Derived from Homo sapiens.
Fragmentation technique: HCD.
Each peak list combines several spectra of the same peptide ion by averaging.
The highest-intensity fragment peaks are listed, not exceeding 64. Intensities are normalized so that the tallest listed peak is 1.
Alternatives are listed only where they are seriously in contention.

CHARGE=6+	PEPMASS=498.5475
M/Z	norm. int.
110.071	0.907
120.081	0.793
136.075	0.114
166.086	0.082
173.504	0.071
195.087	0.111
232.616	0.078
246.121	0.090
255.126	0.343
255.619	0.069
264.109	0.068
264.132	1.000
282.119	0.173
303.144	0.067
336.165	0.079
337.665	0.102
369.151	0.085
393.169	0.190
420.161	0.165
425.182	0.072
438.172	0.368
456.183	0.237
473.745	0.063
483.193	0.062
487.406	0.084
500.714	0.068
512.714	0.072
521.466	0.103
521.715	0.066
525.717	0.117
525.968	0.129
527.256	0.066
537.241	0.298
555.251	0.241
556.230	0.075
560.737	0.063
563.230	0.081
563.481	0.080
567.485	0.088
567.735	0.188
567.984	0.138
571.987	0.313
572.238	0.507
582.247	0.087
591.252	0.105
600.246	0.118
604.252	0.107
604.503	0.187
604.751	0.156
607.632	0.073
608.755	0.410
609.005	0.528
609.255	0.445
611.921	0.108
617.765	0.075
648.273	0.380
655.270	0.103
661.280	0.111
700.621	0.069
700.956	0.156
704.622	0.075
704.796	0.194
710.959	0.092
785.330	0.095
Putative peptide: SGHSSVFGQHESGSGHSSAYSQHGSGSGHF
How sure: almost certain, 99%
Other candidates: n/a
Modified residues: none | Elemental formula: C124H172N42O46 | Calculated mass: 2985.2411 Da | Intensity explained: 52% | From protein: Hornerin (HRNR, Q86YZ3) | Protein's organism: Homo sapiens
Fragment assignments:
H immonium	110.071
F immonium	120.081
y12-17^2	609.255
y12-18^2	608.755
y7	648.273
b5-18	438.172
b6-18	537.241
b6	555.251
b5	456.183
y14^2	704.796
y8^2	393.169
b3	282.119
y21^3+i	700.956
Y immonium	136.075
int. GH	195.087
y13^2	661.280
y19^3	611.921
y6	591.252
y8	785.330
y11^2	582.247
b4	369.151
y1	166.086
y12^2	617.765
y21^3	700.621
y10^2	500.714
b3-18	264.109
y2	303.144
a6	527.256